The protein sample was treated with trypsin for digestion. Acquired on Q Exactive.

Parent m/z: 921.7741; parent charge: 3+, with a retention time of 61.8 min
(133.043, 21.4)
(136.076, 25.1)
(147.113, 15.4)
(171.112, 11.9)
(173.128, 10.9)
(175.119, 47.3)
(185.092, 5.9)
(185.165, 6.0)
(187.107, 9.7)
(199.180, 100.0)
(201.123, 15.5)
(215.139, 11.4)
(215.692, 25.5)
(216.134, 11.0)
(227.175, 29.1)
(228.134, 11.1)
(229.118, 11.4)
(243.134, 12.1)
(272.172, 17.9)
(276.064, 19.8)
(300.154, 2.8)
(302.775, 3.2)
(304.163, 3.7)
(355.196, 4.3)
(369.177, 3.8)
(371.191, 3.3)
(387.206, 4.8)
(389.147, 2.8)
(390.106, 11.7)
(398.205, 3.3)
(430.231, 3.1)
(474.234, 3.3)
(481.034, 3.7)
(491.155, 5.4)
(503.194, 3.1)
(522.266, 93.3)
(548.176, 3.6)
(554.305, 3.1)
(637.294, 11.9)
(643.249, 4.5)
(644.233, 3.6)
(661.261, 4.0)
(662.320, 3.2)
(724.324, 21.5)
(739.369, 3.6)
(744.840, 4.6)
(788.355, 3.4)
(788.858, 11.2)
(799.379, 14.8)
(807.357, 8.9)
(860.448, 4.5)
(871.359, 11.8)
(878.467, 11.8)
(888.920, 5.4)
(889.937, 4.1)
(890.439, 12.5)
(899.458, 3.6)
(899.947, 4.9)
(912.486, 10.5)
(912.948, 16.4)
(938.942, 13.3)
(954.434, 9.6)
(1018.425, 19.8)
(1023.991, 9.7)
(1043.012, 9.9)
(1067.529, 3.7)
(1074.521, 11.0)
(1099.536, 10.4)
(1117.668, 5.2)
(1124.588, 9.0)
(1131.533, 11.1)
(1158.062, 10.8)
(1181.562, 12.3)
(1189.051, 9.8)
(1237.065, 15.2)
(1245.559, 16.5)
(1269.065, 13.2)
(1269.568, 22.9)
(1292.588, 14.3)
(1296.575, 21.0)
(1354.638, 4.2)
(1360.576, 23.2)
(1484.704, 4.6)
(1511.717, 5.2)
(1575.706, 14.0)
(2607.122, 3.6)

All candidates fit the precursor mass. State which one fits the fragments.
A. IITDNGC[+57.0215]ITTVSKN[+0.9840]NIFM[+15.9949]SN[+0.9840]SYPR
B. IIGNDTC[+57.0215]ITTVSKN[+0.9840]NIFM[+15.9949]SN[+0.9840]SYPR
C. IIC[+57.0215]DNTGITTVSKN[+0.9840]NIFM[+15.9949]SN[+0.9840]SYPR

Answer C: IIC[+57.0215]DNTGITTVSKN[+0.9840]NIFM[+15.9949]SN[+0.9840]SYPR. b and y ion matches: 16 for A, 16 for B and 19 for C.

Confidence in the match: probable
Matched peaks: 133.04 Imm-C(cam), 136.08 Imm-Y, 171.11 internal GI, 173.13 internal TV-CO, 175.12 y1, 187.11 internal VS, 199.18 a2, 201.12 internal TV, 215.14 internal IT, 216.13 internal SK, 227.18 b2, 228.13 internal NI, 272.17 y2, 276.06 internal C[+57.0215]D, 387.21 b3, 389.15 internal IC[+57.0215]D, 390.11 internal C[+57.0215]DN, 430.23 internal VSKN[+0.9840], 491.16 internal C[+57.0215]DNT, 503.19 internal IC[+57.0215]DN, 522.27 y4, 637.29 y5, 724.32 y6, 744.84 y12²⁺, 788.36 y13²⁺, 807.36 y7-CH4SO, 871.36 y7, 938.94 y16²⁺, 954.43 y8-CH4SO, 1018.43 y8, 1023.99 y18²⁺, 1074.52 y19²⁺, 1181.56 y10-CH4SO, 1189.05 y21²⁺, 1237.07 y22-CH4SO²⁺, 1245.56 y10, 1269.07 y22²⁺, 1269.57 y22²⁺ M+1, 1296.58 y11-CH4SO, 1360.58 y11, 1511.72 y13-CH4SO, 1575.71 y13